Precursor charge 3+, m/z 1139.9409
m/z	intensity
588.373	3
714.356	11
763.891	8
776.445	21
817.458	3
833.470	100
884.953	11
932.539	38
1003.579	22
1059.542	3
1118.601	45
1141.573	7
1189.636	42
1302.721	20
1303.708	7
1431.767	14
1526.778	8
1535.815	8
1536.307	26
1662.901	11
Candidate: ALYPDAAILVHPESPEAVIELADAVGSTSQLIK
ID confidence: high
Alternative assignments: none
Mods: none; Share of listed intensity explained: 83%; Backbone bonds with an ion: 10 of 32; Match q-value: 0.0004; Precursor neutral mass: 3416.801 Da; Order not shown by the fragments: A1-Y3, P4-I19, S27-T28, S29-K33
Ions assigned:
m/z 588.373: y(5)
m/z 776.445: y(7)
m/z 833.470: y(8)
m/z 932.539: y(9)
m/z 1003.579: y(10)
m/z 1118.601: y(11)
m/z 1189.636: y(12)
m/z 1302.721: y(13)
m/z 1431.767: y(14)
m/z 1535.815: y(30)²⁺
m/z 1536.307: y(30)²⁺+i

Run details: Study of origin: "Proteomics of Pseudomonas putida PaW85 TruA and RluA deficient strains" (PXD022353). Source organism: Pseudomonas putida KT2440. Recorded for this sample: strain: PaW85 (KT2440 isogenic); material: whole cells; genotype: wild type; medium: M9 glucose + casamino acids; time: mid-log phase. Peptides were produced with trypsin as the protease. Spectra were acquired on LTQ Orbitrap XL.